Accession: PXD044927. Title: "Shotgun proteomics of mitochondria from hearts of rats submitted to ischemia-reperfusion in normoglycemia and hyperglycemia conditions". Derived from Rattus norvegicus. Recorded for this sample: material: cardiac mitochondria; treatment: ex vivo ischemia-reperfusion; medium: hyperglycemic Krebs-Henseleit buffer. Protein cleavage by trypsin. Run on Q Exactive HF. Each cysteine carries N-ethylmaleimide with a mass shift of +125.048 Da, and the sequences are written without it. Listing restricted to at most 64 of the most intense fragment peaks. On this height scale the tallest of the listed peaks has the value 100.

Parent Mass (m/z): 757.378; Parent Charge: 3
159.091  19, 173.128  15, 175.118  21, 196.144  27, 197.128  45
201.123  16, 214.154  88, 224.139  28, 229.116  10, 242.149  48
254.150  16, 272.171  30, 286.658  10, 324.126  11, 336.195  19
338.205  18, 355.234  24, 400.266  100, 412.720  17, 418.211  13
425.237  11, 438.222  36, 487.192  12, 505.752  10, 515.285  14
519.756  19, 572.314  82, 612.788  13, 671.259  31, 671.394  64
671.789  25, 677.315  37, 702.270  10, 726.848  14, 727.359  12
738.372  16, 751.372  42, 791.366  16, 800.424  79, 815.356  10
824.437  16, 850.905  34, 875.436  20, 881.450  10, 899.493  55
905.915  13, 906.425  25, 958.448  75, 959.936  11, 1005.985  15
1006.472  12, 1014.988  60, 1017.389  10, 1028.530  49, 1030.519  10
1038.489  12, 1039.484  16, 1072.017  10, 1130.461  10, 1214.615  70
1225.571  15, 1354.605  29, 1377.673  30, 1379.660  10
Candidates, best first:
  QLLSQGEHYWEVEVGDKPR | 0.99
Monoisotopic mass: 2269.1127 Da
Bond coverage: 13 of 18
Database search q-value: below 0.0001
Protein: Tripartite motif-containing protein 72 (Trim72, A0JPQ4)
Species: Rattus norvegicus
Order not shown by the fragments: Q1-L2, S4-Q5, G6-H8, G15-D16
Fragment assignments: 400.266 -> y3, 214.154 -> a2, 572.314 -> y5, 800.424 -> y7, 958.448 -> y16(2+), 1214.615 -> y10, 1014.988 -> y17(2+), 899.493 -> y8, 1028.530 -> y9, 242.149 -> b2, 751.372 -> precursor-H2O(3+), 677.315 -> b11-H2O(2+), 438.222 -> b8-H2O(2+), 850.905 -> y14(2+), 1377.673 -> y11, 272.171 -> y2, 1354.605 -> b11-NH3, 224.139 -> b2-H2O, 906.425 -> y15-NH3(2+), 355.234 -> b3, 175.118 -> y1, 875.436 -> b8-H2O, 159.091 -> Imm-W, 336.195 -> y6(2+), 519.756 -> b9-H2O(2+), 338.205 -> b3-NH3, 201.123 -> internal LS, 738.372 -> b7-H2O, 791.366 -> b13-H2O(2+), 1039.484 -> b9-NH3, 1225.571 -> b10-NH3, 1005.985 -> y17-H2O(2+), 173.128 -> internal LS-CO, 726.848 -> b12-H2O(2+), 612.788 -> b10-H2O(2+), 1006.472 -> y17-NH3(2+), 1038.489 -> b9-H2O, 487.192 -> internal GEHY, 425.237 -> b4-NH3, 286.658 -> y5(2+), 229.116 -> internal EV